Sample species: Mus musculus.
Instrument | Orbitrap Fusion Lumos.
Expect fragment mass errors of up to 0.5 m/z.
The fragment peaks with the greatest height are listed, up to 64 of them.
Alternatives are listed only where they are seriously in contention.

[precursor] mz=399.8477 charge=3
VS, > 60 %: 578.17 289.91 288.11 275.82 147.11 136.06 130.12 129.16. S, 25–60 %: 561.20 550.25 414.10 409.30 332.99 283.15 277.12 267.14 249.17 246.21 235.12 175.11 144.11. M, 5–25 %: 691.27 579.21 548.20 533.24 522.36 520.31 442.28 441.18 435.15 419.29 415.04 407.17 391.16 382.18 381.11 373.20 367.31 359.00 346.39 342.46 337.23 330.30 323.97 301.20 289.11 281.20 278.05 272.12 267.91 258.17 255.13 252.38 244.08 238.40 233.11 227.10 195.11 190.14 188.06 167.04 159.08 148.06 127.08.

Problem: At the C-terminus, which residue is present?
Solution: Lysine, symbol K.

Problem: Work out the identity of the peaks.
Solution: b2-H3PO4 at 127.08, y1-H2O at 129.16, immonium Y at 136.06, y1 at 147.11, y2 at 246.21, b3-H3PO4 at 255.13, b6-H3PO4^2+ at 289.91, b7-H3PO4^2+ at 346.39, y6^2+ at 359.00, p-H3PO4^3+ at 367.31, y3 at 409.30, y4 at 522.36

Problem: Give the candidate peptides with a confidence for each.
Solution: GS(+79.97)QEGHIYVK
Posterior probability: 99%

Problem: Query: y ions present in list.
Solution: y1, y2, y3, y4 and y6.

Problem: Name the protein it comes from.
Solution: Opalin (Opalin, Q7M750), residues 99 to 108.

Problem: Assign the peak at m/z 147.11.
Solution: For m/z 147.11, the assignment is y1: the last residue (K), charge 1+.